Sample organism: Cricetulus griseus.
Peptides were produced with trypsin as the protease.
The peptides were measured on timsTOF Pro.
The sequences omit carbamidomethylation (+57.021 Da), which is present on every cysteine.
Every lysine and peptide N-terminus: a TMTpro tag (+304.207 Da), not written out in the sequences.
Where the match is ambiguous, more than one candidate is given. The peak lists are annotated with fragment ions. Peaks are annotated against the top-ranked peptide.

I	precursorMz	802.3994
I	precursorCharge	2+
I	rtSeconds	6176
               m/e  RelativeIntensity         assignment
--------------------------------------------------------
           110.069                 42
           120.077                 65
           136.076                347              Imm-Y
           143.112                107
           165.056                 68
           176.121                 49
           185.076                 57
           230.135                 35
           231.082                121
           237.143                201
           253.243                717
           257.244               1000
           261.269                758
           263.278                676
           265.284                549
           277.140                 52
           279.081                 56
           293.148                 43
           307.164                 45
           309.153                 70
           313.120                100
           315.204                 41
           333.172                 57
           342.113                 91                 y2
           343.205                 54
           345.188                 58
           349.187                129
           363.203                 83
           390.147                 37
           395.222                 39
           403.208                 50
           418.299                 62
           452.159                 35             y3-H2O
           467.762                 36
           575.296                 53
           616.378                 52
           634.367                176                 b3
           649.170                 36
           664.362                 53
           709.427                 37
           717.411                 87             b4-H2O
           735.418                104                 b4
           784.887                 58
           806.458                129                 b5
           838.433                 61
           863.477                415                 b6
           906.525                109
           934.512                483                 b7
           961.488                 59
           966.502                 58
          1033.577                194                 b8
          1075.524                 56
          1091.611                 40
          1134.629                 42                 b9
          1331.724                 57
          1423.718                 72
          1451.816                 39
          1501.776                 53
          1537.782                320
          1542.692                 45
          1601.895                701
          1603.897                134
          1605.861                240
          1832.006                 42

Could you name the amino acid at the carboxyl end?
Tyrosine (Y).

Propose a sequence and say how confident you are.
* DLTTAGAVTQCY	almost certain, 98%

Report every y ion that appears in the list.
y2.